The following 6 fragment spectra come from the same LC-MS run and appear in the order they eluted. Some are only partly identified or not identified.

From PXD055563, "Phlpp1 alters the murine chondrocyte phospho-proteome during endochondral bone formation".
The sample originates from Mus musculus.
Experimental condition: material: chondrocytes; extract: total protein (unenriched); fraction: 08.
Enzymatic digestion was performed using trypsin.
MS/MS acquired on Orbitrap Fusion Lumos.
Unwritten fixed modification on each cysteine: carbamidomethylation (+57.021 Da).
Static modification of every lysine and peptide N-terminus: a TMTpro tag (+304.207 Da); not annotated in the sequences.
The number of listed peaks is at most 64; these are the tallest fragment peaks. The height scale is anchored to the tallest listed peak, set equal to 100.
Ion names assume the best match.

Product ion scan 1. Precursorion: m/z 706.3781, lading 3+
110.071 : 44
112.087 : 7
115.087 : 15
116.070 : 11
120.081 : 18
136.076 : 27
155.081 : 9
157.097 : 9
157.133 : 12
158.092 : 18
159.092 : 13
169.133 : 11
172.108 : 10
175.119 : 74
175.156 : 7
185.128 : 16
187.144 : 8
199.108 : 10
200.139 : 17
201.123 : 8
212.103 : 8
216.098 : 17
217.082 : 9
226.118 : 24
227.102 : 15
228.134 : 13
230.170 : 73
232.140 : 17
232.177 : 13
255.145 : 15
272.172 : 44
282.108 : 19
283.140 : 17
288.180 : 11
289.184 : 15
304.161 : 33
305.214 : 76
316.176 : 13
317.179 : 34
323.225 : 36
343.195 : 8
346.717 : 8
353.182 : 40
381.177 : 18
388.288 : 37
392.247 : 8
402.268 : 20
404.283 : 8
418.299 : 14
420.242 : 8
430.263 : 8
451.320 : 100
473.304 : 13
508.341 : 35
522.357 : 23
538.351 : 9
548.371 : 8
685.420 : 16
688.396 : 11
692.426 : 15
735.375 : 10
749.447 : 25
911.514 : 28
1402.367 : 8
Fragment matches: no ion series assigned
Candidate sequences: none found

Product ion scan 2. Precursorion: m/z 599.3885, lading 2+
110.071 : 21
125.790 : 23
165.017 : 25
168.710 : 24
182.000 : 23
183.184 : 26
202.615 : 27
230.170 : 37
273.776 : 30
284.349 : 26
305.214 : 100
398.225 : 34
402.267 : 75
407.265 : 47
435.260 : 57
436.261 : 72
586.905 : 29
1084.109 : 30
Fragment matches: no ion series assigned
Candidate sequences: not identified

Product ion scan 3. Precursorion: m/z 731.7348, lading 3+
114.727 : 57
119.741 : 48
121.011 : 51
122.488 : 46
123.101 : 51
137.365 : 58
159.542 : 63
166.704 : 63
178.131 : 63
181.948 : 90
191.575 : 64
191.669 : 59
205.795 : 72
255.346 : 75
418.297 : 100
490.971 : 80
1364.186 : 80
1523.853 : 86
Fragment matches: no ion series assigned
Candidate sequences: no peptide assigned

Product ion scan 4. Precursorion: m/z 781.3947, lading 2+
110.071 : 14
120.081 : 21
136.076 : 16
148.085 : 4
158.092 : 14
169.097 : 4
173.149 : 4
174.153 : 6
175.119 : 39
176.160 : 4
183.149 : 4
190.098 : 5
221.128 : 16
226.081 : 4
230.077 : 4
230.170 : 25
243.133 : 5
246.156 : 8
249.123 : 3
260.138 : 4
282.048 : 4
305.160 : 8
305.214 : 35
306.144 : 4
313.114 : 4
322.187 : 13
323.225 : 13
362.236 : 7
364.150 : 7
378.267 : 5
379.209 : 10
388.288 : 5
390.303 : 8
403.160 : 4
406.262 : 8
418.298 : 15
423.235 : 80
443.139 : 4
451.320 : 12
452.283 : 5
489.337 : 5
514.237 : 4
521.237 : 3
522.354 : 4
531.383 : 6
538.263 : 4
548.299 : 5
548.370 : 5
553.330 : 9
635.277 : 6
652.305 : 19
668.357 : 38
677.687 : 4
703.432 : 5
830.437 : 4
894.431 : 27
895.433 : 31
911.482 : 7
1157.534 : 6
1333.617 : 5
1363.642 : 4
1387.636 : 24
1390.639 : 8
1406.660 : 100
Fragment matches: 120.081 F immonium, 158.092 y1-NH3, 175.119 y1, 305.160 y2-NH3, 305.214 intact tag, 322.187 y2, 364.150 internal DTF, 378.267 a1, 406.262 b1, 423.235 y3, 521.237 y4-NH3, 538.263 y4, 553.330 b2, 635.277 y5-NH3, 652.305 y5, 668.357 b3, 894.431 y7
Candidate sequences: {"TFDIENDTFR": "98%"}
Modified residues: only the fixed ones

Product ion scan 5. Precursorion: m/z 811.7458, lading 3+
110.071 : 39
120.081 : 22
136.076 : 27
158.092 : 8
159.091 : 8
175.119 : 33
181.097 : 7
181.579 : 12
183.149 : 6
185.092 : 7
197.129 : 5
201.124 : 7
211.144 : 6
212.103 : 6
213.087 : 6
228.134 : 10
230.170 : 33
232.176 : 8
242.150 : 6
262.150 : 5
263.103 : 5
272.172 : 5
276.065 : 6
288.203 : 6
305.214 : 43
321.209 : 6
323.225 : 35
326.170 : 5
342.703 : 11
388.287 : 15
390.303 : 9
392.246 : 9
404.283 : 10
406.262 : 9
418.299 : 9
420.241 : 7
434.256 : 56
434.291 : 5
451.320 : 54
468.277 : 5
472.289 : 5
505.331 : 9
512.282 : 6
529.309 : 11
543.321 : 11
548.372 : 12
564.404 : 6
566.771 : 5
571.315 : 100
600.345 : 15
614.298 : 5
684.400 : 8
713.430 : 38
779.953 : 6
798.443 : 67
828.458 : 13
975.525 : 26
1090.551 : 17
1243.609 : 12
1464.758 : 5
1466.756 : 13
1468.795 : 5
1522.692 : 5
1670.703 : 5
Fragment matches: no ion series assigned
Candidate sequences: unknown

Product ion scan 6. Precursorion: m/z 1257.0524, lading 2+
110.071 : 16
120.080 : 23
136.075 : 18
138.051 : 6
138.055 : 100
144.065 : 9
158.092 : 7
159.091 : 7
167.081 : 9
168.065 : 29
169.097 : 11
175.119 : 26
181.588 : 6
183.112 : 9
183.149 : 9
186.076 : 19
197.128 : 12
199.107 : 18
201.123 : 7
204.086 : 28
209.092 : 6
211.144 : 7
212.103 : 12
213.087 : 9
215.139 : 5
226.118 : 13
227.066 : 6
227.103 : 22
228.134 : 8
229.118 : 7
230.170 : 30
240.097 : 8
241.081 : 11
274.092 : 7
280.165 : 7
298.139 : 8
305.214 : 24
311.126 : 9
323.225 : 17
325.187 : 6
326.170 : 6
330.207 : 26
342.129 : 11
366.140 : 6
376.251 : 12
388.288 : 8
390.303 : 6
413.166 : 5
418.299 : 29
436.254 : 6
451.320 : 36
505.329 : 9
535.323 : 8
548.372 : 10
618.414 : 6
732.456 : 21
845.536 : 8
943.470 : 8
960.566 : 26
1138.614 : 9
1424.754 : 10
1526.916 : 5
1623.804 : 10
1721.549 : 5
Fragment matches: no ion series assigned
Candidate sequences: none found